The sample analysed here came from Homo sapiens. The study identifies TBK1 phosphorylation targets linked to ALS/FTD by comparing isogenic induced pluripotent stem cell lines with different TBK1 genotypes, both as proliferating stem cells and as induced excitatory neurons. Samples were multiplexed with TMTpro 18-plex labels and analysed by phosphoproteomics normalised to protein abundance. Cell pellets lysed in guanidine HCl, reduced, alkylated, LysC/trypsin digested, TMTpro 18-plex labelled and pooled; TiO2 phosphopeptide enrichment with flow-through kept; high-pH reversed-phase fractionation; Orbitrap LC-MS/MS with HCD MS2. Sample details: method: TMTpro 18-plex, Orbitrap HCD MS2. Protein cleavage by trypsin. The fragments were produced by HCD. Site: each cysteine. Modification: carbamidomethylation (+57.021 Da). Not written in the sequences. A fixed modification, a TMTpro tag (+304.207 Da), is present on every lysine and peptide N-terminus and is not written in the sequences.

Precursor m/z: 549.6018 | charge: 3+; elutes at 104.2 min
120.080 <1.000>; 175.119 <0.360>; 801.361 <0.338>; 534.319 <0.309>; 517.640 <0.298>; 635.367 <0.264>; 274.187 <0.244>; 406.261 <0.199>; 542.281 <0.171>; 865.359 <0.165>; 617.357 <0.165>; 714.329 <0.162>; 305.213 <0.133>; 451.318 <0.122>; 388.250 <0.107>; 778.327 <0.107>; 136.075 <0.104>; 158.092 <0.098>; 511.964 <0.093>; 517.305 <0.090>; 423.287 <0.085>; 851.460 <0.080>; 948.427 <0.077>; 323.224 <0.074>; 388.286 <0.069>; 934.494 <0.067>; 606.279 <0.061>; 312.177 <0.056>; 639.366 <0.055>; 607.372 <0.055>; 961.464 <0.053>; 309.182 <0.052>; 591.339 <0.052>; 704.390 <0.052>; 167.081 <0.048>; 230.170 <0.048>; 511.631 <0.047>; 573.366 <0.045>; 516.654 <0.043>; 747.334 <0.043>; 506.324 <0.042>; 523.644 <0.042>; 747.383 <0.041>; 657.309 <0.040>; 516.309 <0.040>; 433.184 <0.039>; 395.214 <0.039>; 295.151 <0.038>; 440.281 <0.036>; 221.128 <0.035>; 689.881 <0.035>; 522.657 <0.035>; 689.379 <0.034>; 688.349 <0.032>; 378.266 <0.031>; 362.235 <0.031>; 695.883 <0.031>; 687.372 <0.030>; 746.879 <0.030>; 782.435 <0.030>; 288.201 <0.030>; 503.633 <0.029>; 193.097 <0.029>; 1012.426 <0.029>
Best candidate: TQTFSGDFM[Oxidation]HR
Match confidence: 0.99
Other possibilities: nothing close
Mods: oxidation on M9
Calculated monoisotopic mass: 1645.7843 Da
Mass error: -0.5 ppm
Matched intensity: 63%
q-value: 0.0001
From protein: Transmembrane protein 87A (TMEM87A, Q8NBN3)
Position in protein: 134-144
Assignments: 120.080 [immonium F] | 175.119 [y1] | 801.361 [y7-CH4SO] | 534.319 [b2] | 635.367 [b3] | 406.261 [b1] | 542.281 [y4-CH4SO] | 865.359 [y7] | 617.357 [b3-H2O] | 714.329 [y6-CH4SO] | 305.213 [tag ion] | 778.327 [y6] | 158.092 [y1-NH3] | 851.460 [b5-H2O] | 948.427 [y8-CH4SO] | 606.279 [y4] | 312.177 [y2] | 607.372 [a3] | 506.324 [a2] | 657.309 [y5-CH4SO] | 516.309 [b2-H2O] | 433.184 [y7++] | 395.214 [y3-CH4SO] | 295.151 [y2-NH3] | 378.266 [a1] | 782.435 [b4] | 1012.426 [y8]